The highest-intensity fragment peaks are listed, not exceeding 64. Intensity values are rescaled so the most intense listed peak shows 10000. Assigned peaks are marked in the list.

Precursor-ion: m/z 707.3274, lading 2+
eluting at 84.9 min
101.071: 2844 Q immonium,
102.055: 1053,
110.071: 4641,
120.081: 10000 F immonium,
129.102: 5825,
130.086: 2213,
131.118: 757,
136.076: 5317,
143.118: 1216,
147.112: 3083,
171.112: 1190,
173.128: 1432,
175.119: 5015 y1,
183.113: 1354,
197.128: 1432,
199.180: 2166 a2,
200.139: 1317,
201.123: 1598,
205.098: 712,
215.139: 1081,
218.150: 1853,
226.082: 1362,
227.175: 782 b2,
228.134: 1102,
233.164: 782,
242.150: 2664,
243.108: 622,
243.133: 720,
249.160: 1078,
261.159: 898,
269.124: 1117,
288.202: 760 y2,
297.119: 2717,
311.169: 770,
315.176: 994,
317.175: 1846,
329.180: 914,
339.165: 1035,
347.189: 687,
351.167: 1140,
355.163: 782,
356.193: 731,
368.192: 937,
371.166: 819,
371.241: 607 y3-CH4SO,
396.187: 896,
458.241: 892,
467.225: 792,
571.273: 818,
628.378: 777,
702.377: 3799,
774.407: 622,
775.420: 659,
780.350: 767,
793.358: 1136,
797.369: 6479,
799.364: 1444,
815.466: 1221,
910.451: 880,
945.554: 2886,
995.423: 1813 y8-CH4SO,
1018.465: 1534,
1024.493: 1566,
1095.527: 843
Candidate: ILQSDFC(+57.02)DM(+15.99)IR (strong, 90%)
Chemical formula: C59H96N16O20S2 | Error: -1.8 ppm | Share of listed intensity explained: 21% | Bonds covered: 3 of 10 | Residues whose order the peaks leave open: Q3-M9
Likely co-fragmented peptide: LGFANLPEQMHR [z=2] - 171.112 (b2), 571.273 (y4), 797.369 (y6), 910.451 (y7), 1024.493 (y8)

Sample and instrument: Sample species: Schistosoma mansoni. Adult worms perfused from mice at 45 days, fixed in RNAlater, microdissected; sonicated, RapiGest denaturation, reduction/alkylation, trypsin digestion; nano-LC-MS/MS DDA on Q Exactive HF, Orbitrap Fusion (CID/HCD) or Q Exactive (geLC). The sample: material: male head; time: adult, 45 days after mouse infection; sex: male. Proteolysis was carried out with trypsin.